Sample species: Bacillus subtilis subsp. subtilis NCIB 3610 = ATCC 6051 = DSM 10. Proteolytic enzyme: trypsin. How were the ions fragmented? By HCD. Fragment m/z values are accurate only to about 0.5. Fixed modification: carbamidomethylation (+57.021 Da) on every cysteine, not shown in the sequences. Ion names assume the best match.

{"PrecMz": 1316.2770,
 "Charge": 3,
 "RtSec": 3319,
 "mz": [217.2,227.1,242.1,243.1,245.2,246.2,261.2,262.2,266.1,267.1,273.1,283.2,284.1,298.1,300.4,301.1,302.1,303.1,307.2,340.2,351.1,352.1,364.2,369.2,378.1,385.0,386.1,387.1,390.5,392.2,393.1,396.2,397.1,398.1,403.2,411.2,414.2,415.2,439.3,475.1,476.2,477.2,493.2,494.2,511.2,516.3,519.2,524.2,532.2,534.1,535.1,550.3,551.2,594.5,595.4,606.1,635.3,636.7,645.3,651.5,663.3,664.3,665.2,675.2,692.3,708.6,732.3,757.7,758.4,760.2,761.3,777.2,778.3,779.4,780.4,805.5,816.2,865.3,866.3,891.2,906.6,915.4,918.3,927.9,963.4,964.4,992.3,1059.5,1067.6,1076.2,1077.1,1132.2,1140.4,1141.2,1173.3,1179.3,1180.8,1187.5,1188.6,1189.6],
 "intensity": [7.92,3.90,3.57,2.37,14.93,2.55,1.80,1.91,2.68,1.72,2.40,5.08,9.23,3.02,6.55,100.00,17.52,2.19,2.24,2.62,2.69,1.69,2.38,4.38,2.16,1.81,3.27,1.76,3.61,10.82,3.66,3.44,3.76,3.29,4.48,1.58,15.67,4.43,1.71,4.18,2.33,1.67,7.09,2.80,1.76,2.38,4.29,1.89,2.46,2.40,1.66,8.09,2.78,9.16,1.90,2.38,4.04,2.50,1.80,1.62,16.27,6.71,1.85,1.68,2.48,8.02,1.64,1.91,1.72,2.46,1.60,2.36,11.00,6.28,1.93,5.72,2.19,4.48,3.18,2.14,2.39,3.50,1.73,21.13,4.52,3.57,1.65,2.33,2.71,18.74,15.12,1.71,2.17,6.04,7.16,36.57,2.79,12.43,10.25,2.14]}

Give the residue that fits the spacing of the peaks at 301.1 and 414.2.
The gap amounts to 113.1; the matching residue is leucine or isoleucine (L/I) at residue mass 113.1.

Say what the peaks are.
y2 +CK = 307.2 | y3 +A = 378.1 | y5 +RE = 663.3 | y6 +D = 778.3 | y7 +H = 915.4 | y10 +SGQ = 1187.5 | y10^2+ = 594.5 | y12^2+ +LD = 708.6 | y16^2+ = 927.9 | y19^2+ +PEA = 1076.2 | b3 +NGE = 301.1 | b4 +I = 414.2 | b9 = 963.4 | b3-17 = 284.1 | b4-18 = 396.2 | b4-17 = 397.1 | b5-18 = 493.2 | b10-17 = 1059.5 | a3 = 273.1 | b4 13C = 415.2 | y5 13C = 664.3 | y6 13C = 779.4 | y10 13C = 1188.6

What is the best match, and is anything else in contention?
- NGEIPFFTGIDSPYEEPEAPELVLDSGQHDREACK	99%